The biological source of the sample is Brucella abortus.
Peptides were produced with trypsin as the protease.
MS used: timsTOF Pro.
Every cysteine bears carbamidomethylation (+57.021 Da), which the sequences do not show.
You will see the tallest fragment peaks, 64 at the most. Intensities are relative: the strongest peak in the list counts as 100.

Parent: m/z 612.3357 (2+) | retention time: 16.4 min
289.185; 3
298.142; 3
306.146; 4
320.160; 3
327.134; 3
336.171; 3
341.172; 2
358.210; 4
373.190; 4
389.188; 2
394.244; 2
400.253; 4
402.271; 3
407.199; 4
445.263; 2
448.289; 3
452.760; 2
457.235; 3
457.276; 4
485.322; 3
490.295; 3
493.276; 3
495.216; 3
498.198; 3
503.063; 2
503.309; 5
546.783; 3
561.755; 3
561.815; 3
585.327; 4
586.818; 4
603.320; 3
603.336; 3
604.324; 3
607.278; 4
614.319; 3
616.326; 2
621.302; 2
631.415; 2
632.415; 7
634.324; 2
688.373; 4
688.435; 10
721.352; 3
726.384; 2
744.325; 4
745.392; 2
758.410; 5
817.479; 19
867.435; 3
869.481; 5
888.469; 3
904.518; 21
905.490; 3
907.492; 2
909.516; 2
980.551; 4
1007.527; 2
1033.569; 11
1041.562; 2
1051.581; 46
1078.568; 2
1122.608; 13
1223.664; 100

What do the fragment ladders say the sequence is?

At charge 2+, a precursor m/z of 612.3357 gives a neutral mass of 1222.657 Da.

Beginning at water plus a proton (19.018), read the y ions from the C-terminus:
y? 289.185: +270.167 = a gap, left open
y? 402.271: +113.086 = L/I
y? 503.309: +101.038 = T
y? 631.415: +128.106 = K
y? 688.435: +57.020 = G
y? 817.479: +129.044 = E
y? 904.518: +87.039 = S
y? 1051.581: +147.063 = F
y? 1122.608: +71.027 = A
From the final y ion to the whole peptide (MH+): 101.06 = T

Stepping through the b ions from the N-terminus, beginning from a proton (1.007):
b? 320.160: +319.153 = a gap that may be R + Y (this step gives no order)
b? 407.199: +87.039 = S
b? 721.352: +314.153 = a gap that may be Q + W (this step gives no order)

These steps get as far as TAFSEGKTL[gap 270.167], leaving the gaps open. I and L are not distinguished.

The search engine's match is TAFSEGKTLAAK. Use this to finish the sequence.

270.167 = AAK (calculated 270.169)
Total: 1222.656 Da calculated, 1222.657 Da from the precursor.

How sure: 99%
Peak identities: 1223.664 [parent], 1051.581 [y10], 904.518 [y9], 817.479 [y8], 1122.608 [y11], 1033.569 [y10-H2O], 688.435 [y7], 503.309 [y5], 306.146 [internal AFS], 407.199 [b4], 400.253 [internal GKTL], 561.815 [y11^2], 289.185 [y3], 402.271 [y4], 320.160 [b3], 603.336 [parent-H2O^2], 721.352 [b7], 452.760 [y9^2], 389.188 [b4-H2O], 631.415 [y6]